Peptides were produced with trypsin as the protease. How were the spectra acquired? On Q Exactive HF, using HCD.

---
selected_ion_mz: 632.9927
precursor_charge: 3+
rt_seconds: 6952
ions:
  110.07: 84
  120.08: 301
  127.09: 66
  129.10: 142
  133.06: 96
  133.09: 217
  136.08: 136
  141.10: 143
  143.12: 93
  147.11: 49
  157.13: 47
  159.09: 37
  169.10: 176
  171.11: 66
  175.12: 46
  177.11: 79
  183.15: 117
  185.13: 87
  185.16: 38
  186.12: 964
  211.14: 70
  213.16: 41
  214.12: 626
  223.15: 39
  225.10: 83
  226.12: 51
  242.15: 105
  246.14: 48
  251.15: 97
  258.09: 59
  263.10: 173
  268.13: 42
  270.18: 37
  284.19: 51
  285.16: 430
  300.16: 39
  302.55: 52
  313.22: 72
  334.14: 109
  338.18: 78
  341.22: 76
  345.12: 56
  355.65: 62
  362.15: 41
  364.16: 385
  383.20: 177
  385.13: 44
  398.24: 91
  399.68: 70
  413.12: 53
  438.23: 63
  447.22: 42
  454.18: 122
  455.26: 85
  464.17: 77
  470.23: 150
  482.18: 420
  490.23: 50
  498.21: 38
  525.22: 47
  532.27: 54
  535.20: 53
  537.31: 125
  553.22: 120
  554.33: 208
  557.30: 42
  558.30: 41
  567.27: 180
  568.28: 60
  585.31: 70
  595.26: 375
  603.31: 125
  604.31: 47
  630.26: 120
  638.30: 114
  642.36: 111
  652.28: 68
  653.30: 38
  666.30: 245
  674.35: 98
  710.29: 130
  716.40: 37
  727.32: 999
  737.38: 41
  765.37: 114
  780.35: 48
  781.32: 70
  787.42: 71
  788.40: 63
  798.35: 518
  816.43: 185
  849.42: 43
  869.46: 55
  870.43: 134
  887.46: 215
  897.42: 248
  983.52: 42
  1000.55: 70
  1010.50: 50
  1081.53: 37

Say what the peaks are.
133.06 (y1) | 246.14 (y2) | 383.20 (y3) | 470.23 (y4) | 630.26 (y5) | 727.32 (y6) | 364.16 (y6(2+)) | 798.35 (y7) | 399.68 (y7(2+)) | 897.42 (y8) | 1010.50 (y9) | 214.12 (b2) | 285.16 (b3) | 398.24 (b4) | 455.26 (b5) | 554.33 (b6) | 816.43 (b8) | 887.46 (b9) | 1000.55 (b10) | 710.29 (y6-17) | 355.65 (y6-17(2+)) | 780.35 (y7-18) | 781.32 (y7-17) | 532.27 (y10-18(2+)) | 268.13 (b3-17) | 438.23 (b5-17) | 869.46 (b9-18) | 870.43 (b9-17) | 983.52 (b10-17) | 186.12 (a2) | 141.10 (int. AP-28) | 143.12 (int. VA-28) | 157.13 (int. AL-28) | 169.10 (int. AP) | 171.11 (int. VA) | 185.13 (int. AL) | 185.16 (int. LV-28) | 213.16 (int. LV) | 223.15 (int. HI-28) | 225.10 (int. SH) | 242.15 (int. ALG) | 251.15 (int. HI) | 258.09 (int. PC[+57.0215]) | 263.10 (int. FD) | 270.18 (int. LGV) | 284.19 (int. VAL) | 334.14 (int. FDA) | 338.18 (int. SHI) | 341.22 (int. VALG) | 345.12 (int. PC[+57.0215]S) | 385.13 (int. C[+57.0215]SH) | 447.22 (int. FDAL) | 482.18 (int. PC[+57.0215]SH) | 498.21 (int. C[+57.0215]SHI) | 595.26 (int. PC[+57.0215]SHI) | 110.07 (imm. H) | 120.08 (imm. F)

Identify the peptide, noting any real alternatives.
  NVALGVFDALVAPC[+57.0215]SHIN (0.99)

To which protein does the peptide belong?
Uncharacterized protein (GEV33_008136, A0A8J6LB50), residues 290 to 307; the same sequence is also encoded elsewhere (other genes: 2).

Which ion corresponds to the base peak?
The signal at m/z 727.32 is annotated y6: the last 6 residues (PCSHIN), charge 1+.